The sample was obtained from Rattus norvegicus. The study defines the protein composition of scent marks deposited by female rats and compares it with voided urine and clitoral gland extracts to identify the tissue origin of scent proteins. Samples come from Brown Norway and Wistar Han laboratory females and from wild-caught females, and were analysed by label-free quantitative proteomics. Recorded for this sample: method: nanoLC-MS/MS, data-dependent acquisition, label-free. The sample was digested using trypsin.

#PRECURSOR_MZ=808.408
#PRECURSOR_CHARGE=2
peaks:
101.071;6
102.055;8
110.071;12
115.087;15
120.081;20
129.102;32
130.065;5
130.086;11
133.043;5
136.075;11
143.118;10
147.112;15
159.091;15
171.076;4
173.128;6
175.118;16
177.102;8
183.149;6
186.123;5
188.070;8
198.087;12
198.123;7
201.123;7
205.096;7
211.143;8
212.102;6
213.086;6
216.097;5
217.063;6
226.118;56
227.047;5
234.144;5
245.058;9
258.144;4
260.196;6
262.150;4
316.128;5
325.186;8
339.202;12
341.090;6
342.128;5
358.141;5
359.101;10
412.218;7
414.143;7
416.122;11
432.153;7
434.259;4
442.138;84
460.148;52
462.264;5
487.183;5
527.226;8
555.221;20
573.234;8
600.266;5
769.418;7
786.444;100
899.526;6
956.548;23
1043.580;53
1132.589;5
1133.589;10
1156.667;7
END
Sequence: C(+39.99)TNTLSGIPLNSISR
Confidence: moderate
Explained peaks:
m/z 173.128: int LS-CO
m/z 175.118: y1
m/z 183.149: int IP-CO
m/z 198.087: int TN-H2O
m/z 201.123: int LS
m/z 211.143: int IP
m/z 216.097: int TN
m/z 217.063: a2
m/z 227.047: b2-H2O
m/z 245.058: b2
m/z 258.144: int LSG
m/z 262.150: y2
m/z 325.186: int PLN
m/z 341.090: b3-H2O
m/z 359.101: b3
m/z 412.218: int PLNS
m/z 432.153: a4
m/z 442.138: b4-H2O
m/z 460.148: b4
m/z 462.264: y4
m/z 555.221: b5-H2O
m/z 573.234: b5
m/z 769.418: y7-NH3
m/z 786.444: y7
m/z 899.526: y8
m/z 956.548: y9
m/z 1043.580: y10
m/z 1156.667: y11